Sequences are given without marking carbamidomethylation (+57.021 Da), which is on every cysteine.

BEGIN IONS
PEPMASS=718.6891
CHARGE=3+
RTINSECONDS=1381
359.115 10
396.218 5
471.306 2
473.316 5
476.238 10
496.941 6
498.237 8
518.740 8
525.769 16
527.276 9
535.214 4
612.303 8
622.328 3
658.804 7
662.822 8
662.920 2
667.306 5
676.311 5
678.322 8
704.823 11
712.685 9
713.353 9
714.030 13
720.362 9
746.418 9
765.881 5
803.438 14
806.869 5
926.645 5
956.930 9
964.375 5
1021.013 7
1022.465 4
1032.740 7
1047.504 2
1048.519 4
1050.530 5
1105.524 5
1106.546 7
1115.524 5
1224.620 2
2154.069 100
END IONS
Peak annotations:
746.42: y7
803.44: y8
1047.50: y10
956.93: y19++
622.33: b6
476.24: b9++
1050.53: b10
525.77: b10++
676.31: b13++
704.82: b14++
806.87: b16++
667.31: b13-H2O++
712.69: precursor-H2O+++
359.12: internal-GDEG
Sequence: LKDAGHNTNVGDEGGFAPNLK, probability 90%
Modified residues: none
Chemical formula: C92H144N28O32
Theoretical neutral mass: 2153.0501 Da
Precursor mass error: -2.2 ppm
Bond coverage: 8 of 20
Species: Brucella abortus
Measured neutral mass: 2153.045 Da

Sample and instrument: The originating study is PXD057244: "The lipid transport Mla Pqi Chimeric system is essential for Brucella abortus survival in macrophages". The analysed material came from Brucella abortus. Recorded for this sample: material: cell lysate; extract: Strep-tag affinity pull-down of MpcA (MagStrep XT beads). Protein cleavage by trypsin. Source instrument: timsTOF Pro.